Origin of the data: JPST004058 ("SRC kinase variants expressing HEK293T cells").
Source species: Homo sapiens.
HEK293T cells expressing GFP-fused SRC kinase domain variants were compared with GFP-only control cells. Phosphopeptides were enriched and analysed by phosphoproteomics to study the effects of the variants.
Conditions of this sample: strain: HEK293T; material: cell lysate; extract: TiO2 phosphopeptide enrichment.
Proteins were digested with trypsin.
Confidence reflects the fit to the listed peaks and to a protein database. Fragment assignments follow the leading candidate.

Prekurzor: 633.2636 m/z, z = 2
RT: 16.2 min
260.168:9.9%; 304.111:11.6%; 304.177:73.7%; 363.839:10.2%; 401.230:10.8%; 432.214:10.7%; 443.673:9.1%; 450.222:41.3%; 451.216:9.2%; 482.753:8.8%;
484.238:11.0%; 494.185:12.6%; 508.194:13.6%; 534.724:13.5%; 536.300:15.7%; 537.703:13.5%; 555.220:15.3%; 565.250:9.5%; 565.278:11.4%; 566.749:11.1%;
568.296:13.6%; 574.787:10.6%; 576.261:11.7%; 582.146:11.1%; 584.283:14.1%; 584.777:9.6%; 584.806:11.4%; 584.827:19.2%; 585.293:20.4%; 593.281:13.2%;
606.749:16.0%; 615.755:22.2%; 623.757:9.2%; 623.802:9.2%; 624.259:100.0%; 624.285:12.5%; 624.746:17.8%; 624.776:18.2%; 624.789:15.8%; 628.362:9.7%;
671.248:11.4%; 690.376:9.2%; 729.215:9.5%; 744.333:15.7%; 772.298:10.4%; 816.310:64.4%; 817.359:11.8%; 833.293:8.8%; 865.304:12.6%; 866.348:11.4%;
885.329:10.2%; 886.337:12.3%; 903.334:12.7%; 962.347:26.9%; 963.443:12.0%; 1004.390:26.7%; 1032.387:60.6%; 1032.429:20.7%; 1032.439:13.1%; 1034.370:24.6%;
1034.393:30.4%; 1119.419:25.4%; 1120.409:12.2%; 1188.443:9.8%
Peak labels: [(450.22, "y4"), (565.25, "y5"), (865.30, "y7"), (962.35, "y8"), (555.22, "y9^2"), (304.18, "b2"), (401.23, "b3"), (816.31, "b6"), (903.33, "b7"), (1032.39, "b8"), (1119.42, "b9"), (432.21, "y4-H2O"), (885.33, "b7-H2O"), (1004.39, "a8"), (584.28, "p-H3PO4^2"), (624.26, "p-H2O^2"), (624.75, "p-NH3^2"), (729.22, "internal PGY[Phospho]DSE")]
Suggested sequence: RFPGY[Phospho]DSESK (0.99)
Molecular formula: C52H77N14O21P | Theoretical neutral mass: 1264.5125 Da | Matched intensity: 47% | Bond coverage: 8 of 9 | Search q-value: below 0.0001 | Protein: Large ribosomal subunit protein uL18 (RPL5, P46777) | Order not shown by the fragments: G4-Y5